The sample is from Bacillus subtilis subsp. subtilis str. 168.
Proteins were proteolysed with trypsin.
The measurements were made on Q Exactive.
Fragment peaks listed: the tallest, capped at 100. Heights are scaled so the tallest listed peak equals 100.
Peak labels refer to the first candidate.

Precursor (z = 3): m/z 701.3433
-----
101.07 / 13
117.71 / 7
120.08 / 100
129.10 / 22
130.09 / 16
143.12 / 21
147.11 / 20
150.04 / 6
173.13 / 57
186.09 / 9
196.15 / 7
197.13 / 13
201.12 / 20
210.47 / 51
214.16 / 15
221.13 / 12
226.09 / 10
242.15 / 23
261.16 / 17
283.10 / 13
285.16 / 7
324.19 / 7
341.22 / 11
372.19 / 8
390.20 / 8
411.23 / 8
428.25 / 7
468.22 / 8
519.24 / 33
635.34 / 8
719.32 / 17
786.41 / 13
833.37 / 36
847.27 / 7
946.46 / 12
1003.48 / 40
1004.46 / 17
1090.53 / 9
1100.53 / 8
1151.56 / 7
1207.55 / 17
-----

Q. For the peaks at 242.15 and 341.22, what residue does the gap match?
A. Taking the difference yields 99.07, in agreement with valine (V), residue mass 99.07.

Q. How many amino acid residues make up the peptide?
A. The peptide is 20 residues long.

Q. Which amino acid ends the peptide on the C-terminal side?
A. Residue: lysine (K).

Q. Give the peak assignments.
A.
147.11,y1 +K
261.16,y2 +N
390.20,y3 +E
519.24,y4 +E
719.32,y6 +AE
833.37,y7 +N
946.46,y8 +L
1003.48,y9 +G
1207.55,y11 +GF
242.15,b2 +QL
341.22,b3 +V
428.25,b4 +S
129.10,y1-H2O
130.09,y1-NH3
372.19,y3-H2O
324.19,b3-NH3
411.23,b4-NH3
635.34,b7-H2O
101.07,a1
214.16,a2
186.09,int. QG
285.16,int. GLN
468.22,int. PAGNQ
120.08,immonium F

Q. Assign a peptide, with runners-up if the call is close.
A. QLVSPAGNQGFGLNAEEENK [0.99]